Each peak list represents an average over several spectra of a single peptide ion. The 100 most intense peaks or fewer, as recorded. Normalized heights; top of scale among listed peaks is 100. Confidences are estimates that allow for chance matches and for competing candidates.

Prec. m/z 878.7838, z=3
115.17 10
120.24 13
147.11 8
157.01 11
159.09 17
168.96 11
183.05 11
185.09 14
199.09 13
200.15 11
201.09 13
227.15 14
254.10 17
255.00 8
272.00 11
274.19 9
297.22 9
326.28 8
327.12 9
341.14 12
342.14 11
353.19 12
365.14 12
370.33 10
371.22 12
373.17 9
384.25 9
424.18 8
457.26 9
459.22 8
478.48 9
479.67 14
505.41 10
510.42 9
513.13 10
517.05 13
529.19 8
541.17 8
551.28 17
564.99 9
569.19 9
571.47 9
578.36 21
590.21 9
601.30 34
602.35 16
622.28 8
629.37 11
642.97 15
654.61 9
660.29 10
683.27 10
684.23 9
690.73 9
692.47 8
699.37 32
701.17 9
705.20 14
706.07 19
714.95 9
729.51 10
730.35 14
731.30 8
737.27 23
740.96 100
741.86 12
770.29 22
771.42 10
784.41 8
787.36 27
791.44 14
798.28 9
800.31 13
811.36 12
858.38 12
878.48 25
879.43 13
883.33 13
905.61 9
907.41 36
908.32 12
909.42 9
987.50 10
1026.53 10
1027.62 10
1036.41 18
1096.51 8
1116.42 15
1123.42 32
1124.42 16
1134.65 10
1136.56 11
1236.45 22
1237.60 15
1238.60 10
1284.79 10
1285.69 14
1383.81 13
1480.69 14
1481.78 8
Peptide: [Acetyl]-AASVDAAAALAVTPPAVEEAGGAVEQAR [high, 99%]
Theoretical neutral mass: 2633.3297 Da | Bonds covered: 14 of 27 | Order not shown by the fragments: A1-A2, D5-A8, A9-L10, A11-V12, P15-V17, G22-A23, V24-R28
Assigned peaks: b2 185.09 | b3-H2O 254.10 | b3 272.00 | b4-H2O 353.19 | b4 371.22 | a6 529.19 | y5 602.35 | y14^2 692.47 | b8 699.37 | y7 730.35 | y7+i 731.30 | y15^2 740.96 | y8 787.36 | y16^2 791.44 | y9 858.38 | b10 883.33 | y10 987.50 | y11 1116.42 | b13-H2O 1136.56 | y15 1480.69 | y15+i 1481.78

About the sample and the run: The sample derives from Zea mays. Ion dissociation was performed by HCD. MS2 resolution: low (0.5 m/z tolerance).